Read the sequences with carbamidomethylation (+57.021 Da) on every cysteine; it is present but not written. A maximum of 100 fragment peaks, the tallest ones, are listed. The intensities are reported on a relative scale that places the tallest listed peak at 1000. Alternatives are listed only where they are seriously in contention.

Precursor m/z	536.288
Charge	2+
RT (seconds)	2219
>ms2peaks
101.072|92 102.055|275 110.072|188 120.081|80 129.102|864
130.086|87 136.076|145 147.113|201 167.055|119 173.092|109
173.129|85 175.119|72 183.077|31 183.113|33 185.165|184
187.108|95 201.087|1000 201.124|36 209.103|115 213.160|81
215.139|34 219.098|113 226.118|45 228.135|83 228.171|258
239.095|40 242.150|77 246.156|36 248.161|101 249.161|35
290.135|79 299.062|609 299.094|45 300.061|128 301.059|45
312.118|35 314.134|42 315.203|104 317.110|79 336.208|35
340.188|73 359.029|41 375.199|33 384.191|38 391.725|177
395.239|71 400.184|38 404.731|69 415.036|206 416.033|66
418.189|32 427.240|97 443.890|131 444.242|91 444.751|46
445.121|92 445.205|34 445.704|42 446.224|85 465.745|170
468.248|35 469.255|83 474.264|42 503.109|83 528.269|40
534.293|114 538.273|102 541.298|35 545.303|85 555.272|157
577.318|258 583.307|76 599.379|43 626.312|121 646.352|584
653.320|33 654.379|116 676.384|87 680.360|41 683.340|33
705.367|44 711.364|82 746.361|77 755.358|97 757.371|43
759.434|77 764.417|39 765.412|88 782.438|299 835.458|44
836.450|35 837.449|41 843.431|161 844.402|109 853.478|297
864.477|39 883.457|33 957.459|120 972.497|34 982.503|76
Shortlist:
- VKSPELQAEA (99%)
PTMs: none
Formula: C46H78N12O17
Share of listed intensity explained: 31%
Bonds covered: 8 of 9
From protein: Apolipoprotein A-II (APOA2, P02652)
Protein positions: 52-61
Taxon: Homo sapiens
Termini: one end was not made by the enzyme
Residues whose order the peaks leave open: P4-E5
Explained peaks:
101.072: imm Q
102.055: imm E
201.087: y2-H2O
219.098: y2
228.171: b2
290.135: y3
314.134: int. SPE
315.203: b3
340.188: int. PEL
391.725: b7²⁺
400.184: y4-H2O
418.189: y4
427.240: b8²⁺
541.298: b5
654.379: b6
757.371: y7
764.417: b7-H2O
765.412: b7-NH3
782.438: b7
835.458: b8-H2O
836.450: b8-NH3
844.402: y8
853.478: b8
972.497: y9
982.503: b9

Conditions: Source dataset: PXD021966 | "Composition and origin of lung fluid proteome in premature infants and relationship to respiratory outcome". The analysed material came from Homo sapiens. Sample details: material: tracheal aspirate; clinical group: intubated premature infant with lung injury. Proteins were subjected to digestion with trypsin. Instrument = Q Exactive; fragmentation = HCD.